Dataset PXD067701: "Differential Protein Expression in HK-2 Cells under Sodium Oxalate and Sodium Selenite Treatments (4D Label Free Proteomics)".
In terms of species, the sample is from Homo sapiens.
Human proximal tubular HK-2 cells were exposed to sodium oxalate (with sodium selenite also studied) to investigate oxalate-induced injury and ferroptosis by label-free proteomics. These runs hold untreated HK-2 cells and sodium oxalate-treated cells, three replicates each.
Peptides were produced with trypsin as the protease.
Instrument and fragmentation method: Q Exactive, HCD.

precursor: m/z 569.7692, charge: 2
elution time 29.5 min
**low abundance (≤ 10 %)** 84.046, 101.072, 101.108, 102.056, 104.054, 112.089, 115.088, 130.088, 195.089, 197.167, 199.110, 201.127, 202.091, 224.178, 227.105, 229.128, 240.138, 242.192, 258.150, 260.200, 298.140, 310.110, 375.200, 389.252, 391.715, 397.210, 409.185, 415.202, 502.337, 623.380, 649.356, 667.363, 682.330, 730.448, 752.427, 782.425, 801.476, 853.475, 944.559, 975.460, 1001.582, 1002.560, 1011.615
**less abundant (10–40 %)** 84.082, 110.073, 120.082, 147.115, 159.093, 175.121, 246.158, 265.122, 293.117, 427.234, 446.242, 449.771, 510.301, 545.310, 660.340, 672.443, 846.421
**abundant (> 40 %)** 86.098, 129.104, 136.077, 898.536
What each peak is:
* 136.077 = immonium Y
* 846.421 = y7
* 265.122 = a2
* 660.340 = y6
* 545.310 = y5
* 159.093 = immonium W
* 293.117 = b2
* 175.121 = y1
* 446.242 = y4
* 246.158 = y2
* 102.056 = immonium E
* 84.046 = immonium E-18
* 975.460 = y8
* 415.202 = y7-17(2+)
* 112.089 = immonium R-17
* 375.200 = y3
Hits: {"YEWDVAEAR": "confident"}
Chemical formula: C51H71N13O17; Theoretical neutral mass: 1137.5091 Da; Error: +13.0 ppm; Backbone bonds with an ion: 8 of 8; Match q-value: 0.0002; Precursor neutral mass: 1137.524 Da; Residues the ladder does not order: none